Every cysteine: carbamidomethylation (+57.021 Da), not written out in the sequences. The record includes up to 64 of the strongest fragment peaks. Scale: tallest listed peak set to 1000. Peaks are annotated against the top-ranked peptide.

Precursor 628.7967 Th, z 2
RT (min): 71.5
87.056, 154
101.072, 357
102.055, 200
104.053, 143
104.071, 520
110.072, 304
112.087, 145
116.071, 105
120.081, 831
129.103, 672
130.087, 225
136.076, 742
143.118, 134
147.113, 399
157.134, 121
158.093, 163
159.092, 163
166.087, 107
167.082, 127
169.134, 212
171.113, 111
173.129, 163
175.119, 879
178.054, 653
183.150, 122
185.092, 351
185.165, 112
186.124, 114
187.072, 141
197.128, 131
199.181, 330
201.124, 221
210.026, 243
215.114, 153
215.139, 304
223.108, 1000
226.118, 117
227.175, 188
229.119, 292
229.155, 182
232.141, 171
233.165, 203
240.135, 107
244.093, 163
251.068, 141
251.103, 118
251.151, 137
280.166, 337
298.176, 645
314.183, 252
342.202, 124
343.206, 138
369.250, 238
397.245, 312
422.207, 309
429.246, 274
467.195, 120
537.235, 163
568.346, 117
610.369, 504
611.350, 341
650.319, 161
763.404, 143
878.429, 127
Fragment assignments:
223.108	a2
136.076	imm(Y)
129.103	y1-H2O
147.113	y1
101.072	imm(Q)
422.207	y4
130.087	y1-NH3
537.235	y5
650.319	y6
104.053	imm(M)
763.404	y7
878.429	y8
342.202	int. DLL
251.103	b2
Top hit: SYQDLLDSGMK [firm]
Elemental formula: C53H85N13O20S
Monoisotopic mass: 1255.5755 Da
Intensity explained: 28%
Bond coverage: 7 of 10
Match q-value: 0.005
Measured neutral mass: 1255.579 Da

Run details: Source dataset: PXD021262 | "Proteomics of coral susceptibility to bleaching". Conditions of this sample: organism: Montipora capitata; material: coral tissue and skeletal matrix. Protease used: trypsin. Spectra were recorded on Q Exactive using HCD fragmentation.